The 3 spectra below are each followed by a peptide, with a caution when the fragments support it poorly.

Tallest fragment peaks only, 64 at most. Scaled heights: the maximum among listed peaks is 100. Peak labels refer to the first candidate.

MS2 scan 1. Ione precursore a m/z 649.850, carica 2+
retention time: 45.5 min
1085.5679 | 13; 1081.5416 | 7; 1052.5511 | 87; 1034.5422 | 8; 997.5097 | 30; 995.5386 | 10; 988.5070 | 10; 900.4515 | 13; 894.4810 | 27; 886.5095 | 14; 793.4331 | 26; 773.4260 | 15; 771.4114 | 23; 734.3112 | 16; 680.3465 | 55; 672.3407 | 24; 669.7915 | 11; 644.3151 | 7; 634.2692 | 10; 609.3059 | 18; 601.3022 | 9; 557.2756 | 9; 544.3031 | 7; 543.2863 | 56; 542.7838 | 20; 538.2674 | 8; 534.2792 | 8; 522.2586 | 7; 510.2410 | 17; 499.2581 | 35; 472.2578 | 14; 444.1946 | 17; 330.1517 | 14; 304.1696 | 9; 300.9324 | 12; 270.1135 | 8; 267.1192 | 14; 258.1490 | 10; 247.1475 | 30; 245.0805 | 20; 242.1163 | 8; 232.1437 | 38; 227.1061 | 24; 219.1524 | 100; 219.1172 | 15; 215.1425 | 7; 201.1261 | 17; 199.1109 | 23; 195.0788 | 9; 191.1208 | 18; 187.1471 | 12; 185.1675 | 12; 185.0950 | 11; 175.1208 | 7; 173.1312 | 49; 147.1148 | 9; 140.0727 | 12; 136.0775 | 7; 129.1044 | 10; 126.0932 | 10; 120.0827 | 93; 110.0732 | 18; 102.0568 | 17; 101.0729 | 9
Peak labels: {"a2": 219.1524, "Imm-F": 120.0827, "y10": 1052.5511, "y6": 680.3465, "y2": 232.1437, "b2": 247.1475, "y8": 894.4810, "y7": 793.4331, "y5": 609.3059, "y4": 510.2410, "VGT internal": 258.1490, "b3": 304.1696, "y10-H2O": 1034.5422, "Imm-Y": 136.0775, "y1": 175.1208}
Call: FVGTTIAVYDGR
Confidence in the match: high
Stretches of unproven order: F1-V2, Y9-D10

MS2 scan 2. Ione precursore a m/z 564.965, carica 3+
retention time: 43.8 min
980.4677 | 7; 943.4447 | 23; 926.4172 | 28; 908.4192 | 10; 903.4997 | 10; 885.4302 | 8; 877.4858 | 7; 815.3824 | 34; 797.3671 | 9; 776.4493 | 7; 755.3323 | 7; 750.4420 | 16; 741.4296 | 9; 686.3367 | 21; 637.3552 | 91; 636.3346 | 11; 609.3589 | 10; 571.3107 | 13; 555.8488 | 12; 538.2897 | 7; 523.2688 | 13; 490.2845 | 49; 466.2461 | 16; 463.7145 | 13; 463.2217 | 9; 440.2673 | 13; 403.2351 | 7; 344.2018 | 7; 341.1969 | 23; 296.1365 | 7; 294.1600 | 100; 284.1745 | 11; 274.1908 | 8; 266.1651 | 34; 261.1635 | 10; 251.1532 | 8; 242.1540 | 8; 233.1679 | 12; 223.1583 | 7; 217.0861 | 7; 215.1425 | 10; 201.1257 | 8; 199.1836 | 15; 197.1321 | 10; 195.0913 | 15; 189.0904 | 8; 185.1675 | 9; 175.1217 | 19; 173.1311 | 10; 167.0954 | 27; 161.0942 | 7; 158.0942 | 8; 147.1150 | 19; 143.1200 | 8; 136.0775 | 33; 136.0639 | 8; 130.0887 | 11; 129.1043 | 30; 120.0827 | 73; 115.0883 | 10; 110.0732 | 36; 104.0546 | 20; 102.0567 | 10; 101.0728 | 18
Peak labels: {"b2": 294.1600, "b5": 637.3552, "Imm-F": 120.0827, "b4": 490.2845, "Imm-H": 110.0732, "a2": 266.1651, "y7": 815.3824, "y1-H2O": 129.1043, "y8-NH3": 926.4172, "a1": 167.0954, "y3": 341.1969, "y8": 943.4447, "y6": 686.3367, "Imm-M": 104.0546, "y1": 147.1150, "Imm-Q": 101.0728, "b6": 750.4420, "b1": 195.0913, "y8-NH3(2+)": 463.7145, "y4": 440.2673, "y5": 571.3107, "FI-CO internal": 233.1679, "y1-NH3": 130.0887, "y2": 284.1745, "a5": 609.3589, "VP internal": 197.1321, "Imm-E": 102.0567, "FI internal": 261.1635, "y8-H2O(2+)": 463.2217, "y7-H2O": 797.3671, "IQ internal": 242.1540, "PVF internal": 344.2018}
Call: [Carbamidomethyl]-HVPVFIQEDMVGHK
Confidence in the match: medium
Competing matches: H[Carbamidomethyl]VPVFIQEDMVGHK [very low]

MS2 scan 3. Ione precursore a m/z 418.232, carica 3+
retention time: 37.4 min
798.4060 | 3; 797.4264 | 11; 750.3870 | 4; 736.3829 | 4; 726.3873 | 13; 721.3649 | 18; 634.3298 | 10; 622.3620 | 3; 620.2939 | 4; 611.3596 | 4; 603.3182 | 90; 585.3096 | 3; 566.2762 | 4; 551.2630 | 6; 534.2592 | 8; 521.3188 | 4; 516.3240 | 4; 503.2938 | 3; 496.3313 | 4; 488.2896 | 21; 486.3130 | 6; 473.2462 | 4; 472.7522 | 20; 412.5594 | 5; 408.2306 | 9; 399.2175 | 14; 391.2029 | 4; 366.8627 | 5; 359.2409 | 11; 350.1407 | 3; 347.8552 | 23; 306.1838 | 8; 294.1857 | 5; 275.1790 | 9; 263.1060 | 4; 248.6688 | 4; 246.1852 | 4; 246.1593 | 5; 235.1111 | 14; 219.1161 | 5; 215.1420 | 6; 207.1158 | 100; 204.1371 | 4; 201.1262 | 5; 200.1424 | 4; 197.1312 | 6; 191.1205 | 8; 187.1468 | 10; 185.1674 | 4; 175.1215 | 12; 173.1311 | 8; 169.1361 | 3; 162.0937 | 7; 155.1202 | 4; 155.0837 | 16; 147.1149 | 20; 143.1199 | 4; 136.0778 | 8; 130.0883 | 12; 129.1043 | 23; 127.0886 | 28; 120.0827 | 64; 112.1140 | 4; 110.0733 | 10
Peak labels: {"Imm-F": 120.0827, "y1-H2O": 129.1043, "y9(3+)": 347.8552, "y8(2+)": 472.7522, "y1": 147.1149, "y7(2+)": 399.2175, "y6": 726.3873, "y1-NH3": 130.0883, "y7": 797.4264, "Imm-H": 110.0733, "y5(2+)": 306.1838, "parent-NH3(3+)": 412.5594, "y10(3+)": 366.8627, "b1": 155.1202, "y2": 246.1852, "y4(2+)": 248.6688, "y4": 496.3313, "y5": 611.3596}
Call: [Delta:H(2)C(2)]-KGPFADDHLVK
Confidence in the match: very low

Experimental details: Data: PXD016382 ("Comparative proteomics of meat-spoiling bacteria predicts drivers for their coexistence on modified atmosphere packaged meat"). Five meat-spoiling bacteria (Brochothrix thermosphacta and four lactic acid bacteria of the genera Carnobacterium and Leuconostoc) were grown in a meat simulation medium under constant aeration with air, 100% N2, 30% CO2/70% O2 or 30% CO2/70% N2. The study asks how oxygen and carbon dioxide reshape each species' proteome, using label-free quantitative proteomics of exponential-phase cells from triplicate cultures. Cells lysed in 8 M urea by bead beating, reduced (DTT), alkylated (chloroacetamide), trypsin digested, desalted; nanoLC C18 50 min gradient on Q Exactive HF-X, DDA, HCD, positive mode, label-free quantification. The peptides come from proteins digested with trypsin. Instrument: Q Exactive HF-X; fragmentation: HCD.